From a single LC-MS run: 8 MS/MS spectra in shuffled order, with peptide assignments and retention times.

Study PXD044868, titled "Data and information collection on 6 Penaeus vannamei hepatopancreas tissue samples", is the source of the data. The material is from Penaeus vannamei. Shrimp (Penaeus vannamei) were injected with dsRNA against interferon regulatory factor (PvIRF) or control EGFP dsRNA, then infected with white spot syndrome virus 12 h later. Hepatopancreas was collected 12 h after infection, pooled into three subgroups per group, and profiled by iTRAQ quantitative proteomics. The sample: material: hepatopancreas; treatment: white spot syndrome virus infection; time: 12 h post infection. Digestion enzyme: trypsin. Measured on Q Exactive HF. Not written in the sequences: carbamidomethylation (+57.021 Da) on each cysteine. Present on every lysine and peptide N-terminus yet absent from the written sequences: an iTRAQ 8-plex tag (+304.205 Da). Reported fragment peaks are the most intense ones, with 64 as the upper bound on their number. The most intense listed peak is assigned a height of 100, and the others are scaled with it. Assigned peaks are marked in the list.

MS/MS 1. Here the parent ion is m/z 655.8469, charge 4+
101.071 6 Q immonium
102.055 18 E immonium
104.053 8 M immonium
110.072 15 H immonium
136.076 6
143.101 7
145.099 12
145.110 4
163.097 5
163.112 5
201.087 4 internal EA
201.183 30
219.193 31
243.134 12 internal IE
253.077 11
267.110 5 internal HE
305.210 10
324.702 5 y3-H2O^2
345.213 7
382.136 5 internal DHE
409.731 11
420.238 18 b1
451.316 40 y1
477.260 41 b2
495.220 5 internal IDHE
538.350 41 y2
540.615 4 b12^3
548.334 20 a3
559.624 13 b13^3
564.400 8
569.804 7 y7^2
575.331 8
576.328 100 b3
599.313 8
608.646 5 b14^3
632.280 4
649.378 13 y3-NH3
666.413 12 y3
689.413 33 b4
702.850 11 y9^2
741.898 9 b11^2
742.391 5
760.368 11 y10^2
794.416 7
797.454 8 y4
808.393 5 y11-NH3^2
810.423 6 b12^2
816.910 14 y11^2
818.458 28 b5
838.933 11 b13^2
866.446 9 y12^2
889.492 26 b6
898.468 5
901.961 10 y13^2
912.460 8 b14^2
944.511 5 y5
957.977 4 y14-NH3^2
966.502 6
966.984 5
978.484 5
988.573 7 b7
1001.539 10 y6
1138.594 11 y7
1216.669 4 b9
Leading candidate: DGVIEAVIDHEHGFMQSK
Est. probability: 99%
Other contenders: none found
RT: 49.5 min

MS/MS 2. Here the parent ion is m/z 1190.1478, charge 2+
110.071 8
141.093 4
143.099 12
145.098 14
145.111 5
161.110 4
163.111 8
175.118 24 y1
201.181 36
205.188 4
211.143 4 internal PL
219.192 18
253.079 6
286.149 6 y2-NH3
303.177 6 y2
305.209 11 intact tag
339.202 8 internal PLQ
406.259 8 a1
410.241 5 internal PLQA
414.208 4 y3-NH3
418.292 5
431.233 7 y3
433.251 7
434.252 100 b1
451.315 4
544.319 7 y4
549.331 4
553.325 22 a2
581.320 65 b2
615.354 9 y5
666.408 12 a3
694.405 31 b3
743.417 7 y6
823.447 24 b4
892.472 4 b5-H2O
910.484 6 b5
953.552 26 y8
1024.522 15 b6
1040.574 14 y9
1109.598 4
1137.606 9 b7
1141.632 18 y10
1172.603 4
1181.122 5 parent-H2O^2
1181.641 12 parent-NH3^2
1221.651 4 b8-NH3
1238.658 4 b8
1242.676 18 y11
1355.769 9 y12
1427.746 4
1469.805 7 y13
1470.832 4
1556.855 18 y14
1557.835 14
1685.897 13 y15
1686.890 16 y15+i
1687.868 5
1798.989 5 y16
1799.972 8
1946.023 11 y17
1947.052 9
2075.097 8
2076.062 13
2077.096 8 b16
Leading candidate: EFIESNLTTSPLQALQQR
Est. probability: 99%
Other contenders: none found
RT: 52.6 min

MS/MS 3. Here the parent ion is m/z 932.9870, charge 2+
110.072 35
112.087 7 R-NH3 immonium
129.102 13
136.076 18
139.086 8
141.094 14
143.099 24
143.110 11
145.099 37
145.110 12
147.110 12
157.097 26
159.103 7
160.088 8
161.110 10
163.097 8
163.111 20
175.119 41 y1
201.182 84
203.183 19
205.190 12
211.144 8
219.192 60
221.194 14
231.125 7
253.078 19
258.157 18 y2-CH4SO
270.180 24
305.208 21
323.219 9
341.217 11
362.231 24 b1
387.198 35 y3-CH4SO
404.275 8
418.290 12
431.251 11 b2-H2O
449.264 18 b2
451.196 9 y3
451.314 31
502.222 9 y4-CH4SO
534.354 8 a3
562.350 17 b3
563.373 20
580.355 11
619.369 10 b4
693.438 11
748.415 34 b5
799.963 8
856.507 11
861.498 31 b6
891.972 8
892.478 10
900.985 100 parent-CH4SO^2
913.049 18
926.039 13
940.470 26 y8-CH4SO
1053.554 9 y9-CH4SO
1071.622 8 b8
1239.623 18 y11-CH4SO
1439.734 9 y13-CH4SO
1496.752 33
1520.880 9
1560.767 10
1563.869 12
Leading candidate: GSLGELPIVEDEM(+15.99)R
Est. probability: 99%
Other contenders: none found
RT: 44.1 min

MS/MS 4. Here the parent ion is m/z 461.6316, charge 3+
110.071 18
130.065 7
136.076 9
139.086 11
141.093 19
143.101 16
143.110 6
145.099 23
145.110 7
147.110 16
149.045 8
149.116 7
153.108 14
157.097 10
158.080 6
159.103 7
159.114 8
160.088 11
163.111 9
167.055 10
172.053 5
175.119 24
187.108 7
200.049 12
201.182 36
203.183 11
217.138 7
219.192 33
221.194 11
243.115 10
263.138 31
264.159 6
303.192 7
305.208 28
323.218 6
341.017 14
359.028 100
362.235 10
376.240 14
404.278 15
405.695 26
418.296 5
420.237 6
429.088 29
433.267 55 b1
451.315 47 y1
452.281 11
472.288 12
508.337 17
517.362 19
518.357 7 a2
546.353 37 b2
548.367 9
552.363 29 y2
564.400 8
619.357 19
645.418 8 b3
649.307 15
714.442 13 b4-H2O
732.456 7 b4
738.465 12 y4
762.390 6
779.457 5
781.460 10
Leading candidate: QLVSVTK
Est. probability: 99%
Other contenders: none found
RT: 30.7 min

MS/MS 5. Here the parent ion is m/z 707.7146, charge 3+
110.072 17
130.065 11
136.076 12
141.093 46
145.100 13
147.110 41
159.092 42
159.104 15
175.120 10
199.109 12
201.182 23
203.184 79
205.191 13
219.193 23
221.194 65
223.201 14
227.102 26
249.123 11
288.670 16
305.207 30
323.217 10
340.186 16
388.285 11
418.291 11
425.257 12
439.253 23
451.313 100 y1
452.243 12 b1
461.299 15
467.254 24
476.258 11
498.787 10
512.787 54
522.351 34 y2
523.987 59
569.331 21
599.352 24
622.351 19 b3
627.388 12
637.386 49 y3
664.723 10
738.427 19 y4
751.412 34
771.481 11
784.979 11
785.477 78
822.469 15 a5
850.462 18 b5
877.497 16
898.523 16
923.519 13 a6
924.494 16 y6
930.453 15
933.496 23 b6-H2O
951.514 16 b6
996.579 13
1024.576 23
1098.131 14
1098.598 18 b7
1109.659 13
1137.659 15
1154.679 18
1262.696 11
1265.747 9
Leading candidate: M(+15.99)GIEVTFVDATDAK
Est. probability: 99%
Other contenders: none found
RT: 44.1 min

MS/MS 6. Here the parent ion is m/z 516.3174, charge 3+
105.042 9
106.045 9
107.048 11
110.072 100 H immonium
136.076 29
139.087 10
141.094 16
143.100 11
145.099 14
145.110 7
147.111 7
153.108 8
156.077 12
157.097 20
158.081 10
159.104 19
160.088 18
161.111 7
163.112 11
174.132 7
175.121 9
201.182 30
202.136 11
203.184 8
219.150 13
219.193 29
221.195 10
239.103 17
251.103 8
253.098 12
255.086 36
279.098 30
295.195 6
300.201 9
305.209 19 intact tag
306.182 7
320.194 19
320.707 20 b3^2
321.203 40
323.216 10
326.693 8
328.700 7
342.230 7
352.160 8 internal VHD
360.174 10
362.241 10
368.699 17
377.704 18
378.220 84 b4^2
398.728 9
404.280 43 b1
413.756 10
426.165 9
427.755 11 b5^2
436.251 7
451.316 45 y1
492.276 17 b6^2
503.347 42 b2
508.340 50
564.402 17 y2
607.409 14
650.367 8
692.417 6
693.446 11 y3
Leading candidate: VVHDVELK
Est. probability: 99%
Other contenders: none found
RT: 30.9 min

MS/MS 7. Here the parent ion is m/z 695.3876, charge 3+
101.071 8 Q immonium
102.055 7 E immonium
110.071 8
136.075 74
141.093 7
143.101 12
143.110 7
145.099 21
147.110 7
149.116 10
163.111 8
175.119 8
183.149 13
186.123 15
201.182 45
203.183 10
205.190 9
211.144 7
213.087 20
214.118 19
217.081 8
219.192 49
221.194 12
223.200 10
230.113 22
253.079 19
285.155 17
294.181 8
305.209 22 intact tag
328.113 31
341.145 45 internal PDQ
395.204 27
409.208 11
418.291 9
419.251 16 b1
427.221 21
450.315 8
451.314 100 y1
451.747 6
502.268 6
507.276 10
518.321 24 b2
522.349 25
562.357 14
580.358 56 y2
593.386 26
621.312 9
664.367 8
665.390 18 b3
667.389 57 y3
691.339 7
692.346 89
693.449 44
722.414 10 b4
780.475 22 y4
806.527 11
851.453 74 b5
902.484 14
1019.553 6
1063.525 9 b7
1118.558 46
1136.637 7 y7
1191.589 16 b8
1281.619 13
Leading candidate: NVFGEPDQLISEK
Est. probability: 99%
Other contenders: none found
RT: 44.2 min

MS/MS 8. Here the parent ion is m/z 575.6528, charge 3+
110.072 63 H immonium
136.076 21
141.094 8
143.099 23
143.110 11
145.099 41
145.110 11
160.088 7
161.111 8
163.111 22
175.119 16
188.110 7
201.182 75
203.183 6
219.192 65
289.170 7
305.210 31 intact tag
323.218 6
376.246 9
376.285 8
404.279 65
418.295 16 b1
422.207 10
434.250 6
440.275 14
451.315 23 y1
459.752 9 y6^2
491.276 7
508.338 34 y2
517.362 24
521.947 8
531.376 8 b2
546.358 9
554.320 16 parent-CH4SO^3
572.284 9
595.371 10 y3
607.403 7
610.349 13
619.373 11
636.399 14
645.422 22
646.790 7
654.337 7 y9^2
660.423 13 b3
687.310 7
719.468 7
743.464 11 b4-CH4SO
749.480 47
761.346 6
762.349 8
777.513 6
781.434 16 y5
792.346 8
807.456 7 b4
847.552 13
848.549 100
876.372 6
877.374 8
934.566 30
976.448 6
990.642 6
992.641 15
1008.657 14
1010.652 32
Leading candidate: LLEM(+15.99)HGESGK
Est. probability: 99%
Other contenders: none found
RT: 27.2 min